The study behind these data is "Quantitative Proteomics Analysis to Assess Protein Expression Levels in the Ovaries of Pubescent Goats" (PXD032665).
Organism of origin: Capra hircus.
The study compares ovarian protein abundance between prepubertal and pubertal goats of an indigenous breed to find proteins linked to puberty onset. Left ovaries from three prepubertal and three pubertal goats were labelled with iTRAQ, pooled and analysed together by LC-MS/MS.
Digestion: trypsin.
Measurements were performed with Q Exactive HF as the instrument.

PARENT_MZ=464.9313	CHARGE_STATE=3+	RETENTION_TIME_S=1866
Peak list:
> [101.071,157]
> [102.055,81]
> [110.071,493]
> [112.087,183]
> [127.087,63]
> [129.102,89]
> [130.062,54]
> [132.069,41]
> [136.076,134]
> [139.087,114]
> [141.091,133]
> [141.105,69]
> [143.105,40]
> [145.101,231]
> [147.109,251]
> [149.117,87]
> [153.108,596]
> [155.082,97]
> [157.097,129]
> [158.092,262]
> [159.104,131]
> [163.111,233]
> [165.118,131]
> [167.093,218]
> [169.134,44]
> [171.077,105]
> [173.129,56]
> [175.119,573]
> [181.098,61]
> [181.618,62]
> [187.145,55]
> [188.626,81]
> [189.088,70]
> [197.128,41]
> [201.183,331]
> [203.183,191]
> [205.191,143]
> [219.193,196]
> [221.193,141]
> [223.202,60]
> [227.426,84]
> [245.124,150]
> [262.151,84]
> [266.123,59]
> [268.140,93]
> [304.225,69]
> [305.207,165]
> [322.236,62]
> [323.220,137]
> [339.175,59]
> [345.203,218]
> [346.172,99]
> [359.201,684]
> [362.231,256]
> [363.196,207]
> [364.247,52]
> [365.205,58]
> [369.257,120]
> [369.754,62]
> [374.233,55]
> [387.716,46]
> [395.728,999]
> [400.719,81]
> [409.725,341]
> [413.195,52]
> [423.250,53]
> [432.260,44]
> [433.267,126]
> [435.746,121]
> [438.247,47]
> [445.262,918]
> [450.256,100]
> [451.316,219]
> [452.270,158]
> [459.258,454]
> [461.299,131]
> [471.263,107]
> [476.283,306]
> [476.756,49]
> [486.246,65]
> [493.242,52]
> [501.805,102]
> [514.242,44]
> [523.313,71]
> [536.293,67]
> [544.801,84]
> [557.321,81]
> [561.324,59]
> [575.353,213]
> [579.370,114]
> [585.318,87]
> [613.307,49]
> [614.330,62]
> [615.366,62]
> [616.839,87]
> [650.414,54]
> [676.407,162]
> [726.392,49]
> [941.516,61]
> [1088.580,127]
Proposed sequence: [iTRAQ8plex]-FAH[Carbamidomethyl]TVITSR
Confidence: 90%
Could also be: none in contention
Molecular formula: C55[13C]7H101N18[15N]O17
Monoisotopic mass: 1391.7828 Da
Error: -7.7 ppm
Bond coverage: 8 of 8
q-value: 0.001
Precursor neutral mass: 1391.772 Da
Residues whose order the peaks leave open: none
Assignments:
immonium H: 110.071
immonium R-NH3: 112.087
y1-NH3: 158.092
y1: 175.119
y2-NH3: 245.124
y2: 262.151
y3-NH3: 346.172
b3 2+: 359.201
y3: 363.196
b4-H2O 2+: 400.719
b4 2+: 409.725
y7 2+: 435.746
b5-H2O 2+: 450.256
b5 2+: 459.258
y8 2+: 471.263
y4: 476.283
b2: 523.313
b7-H2O 2+: 557.321
y5: 575.353
y6: 676.407
y8: 941.516